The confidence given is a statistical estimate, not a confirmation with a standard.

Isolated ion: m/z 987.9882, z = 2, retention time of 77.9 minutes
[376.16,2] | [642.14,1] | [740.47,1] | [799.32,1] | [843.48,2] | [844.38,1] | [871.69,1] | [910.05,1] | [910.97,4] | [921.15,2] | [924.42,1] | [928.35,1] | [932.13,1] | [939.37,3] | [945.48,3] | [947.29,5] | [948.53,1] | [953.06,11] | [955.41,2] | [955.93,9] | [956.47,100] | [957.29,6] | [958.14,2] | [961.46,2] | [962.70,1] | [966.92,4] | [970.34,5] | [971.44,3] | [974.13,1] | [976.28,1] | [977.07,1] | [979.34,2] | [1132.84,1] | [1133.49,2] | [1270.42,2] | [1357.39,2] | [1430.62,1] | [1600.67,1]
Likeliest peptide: [+229.1629]-LM[+15.9949]ESHGFEEYMK[+229.1629] 90%
PTMs: a TMT 6/10/11-plex tag on the N-terminus, oxidation on M2 and a TMT 6/10/11-plex tag on K12; Elemental formula: C82[13C]8H137N17[15N]2O26S2; Theoretical neutral mass: 1973.9633 Da; Error: -0.7 ppm; Bond coverage: 3 of 11; Taxon: Mus musculus; Measured neutral mass: 1973.962 Da
Assignments:
mz,ion
376.16,y1
799.32,y4
928.35,y5

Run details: In terms of species, the sample is from Mus musculus. Recorded for this sample: strain: C57BL/6J background; material: hippocampus; time: postnatal day 20; extract: total proteome (phospho-enrichment flow-through), high-pH reversed-phase fraction; tmt mix: 5 control and 5 Ndr1/2 double knockout hippocampi; fraction: high-pH fraction 4. Proteins were cut into peptides with trypsin. Measured on Orbitrap Eclipse (CID). Fragments were measured at unit resolution, so match them within 0.5 m/z.